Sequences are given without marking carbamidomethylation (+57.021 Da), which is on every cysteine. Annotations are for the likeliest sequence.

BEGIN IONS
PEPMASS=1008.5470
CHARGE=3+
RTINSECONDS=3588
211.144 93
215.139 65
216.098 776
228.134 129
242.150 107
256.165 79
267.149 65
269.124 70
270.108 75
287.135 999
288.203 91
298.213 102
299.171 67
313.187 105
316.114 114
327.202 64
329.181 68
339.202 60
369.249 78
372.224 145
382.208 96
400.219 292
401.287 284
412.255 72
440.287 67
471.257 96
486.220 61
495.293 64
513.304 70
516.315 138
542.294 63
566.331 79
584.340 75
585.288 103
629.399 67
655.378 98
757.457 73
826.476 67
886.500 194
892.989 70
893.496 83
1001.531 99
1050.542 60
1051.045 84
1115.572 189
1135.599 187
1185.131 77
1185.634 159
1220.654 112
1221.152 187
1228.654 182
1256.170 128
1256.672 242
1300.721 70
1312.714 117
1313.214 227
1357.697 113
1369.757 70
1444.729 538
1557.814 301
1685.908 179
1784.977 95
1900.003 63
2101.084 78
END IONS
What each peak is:
ion	m/z
b2	216.10
int(LN)	228.13
int(QI)	242.15
int(LAA)	256.17
b3-H2O	269.12
b3-NH3	270.11
b3	287.14
y2	288.20
int(AIL)	298.21
int(AAVG)	299.17
int(QAI)	313.19
int(AED)	316.11
int(AILA)	369.25
a4	372.22
b4-H2O	382.21
b4	400.22
y3	401.29
int(DEQI)	486.22
b5-H2O	495.29
b5	513.30
y4	516.32
b6-H2O	566.33
b6	584.34
y5	629.40
b7	655.38
y6	757.46
y7	886.50
y15(2+)	892.99
y15(2+) M+1	893.50
y8	1001.53
y18(2+)	1050.54
y18(2+) M+1	1051.05
y9	1115.57
y20(2+)	1135.60
y21(2+)	1185.13
y21(2+) M+1	1185.63
y22(2+)	1220.65
y22(2+) M+1	1221.15
y10	1228.65
y23(2+)	1256.17
y23(2+) M+1	1256.67
y24(2+)	1312.71
y24(2+) M+1	1313.21
y11	1357.70
y12	1444.73
y13	1557.81
y14	1685.91
y15	1784.98
y16	1900.00
Rank 1: SQAILAAVGIAEDVKISELNDEQIDILR - 0.99
Formula: C131H223N35O46 | Calculated monoisotopic mass: 3022.6186 Da | Cleavages seen: 23 of 27 | Protein match: Small ribosomal subunit protein uS13 (rpsM, B6EPU6) | Location: 30-57 | Protein's organism: Aliivibrio salmonicida | Stretches of unproven order: S1-Q2, G9-I10, A11-E12, L27-R28

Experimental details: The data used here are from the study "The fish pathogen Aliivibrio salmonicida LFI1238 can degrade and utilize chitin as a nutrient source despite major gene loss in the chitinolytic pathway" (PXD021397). Sample: Aliivibrio salmonicida LFI1238. Sample conditions: strain: LFI1238; medium: minimal medium with 1% beta-chitin as sole carbon source; time: mid-exponential phase. Proteolysis was carried out with trypsin. Note that the data were acquired on Q Exactive with HCD fragmentation.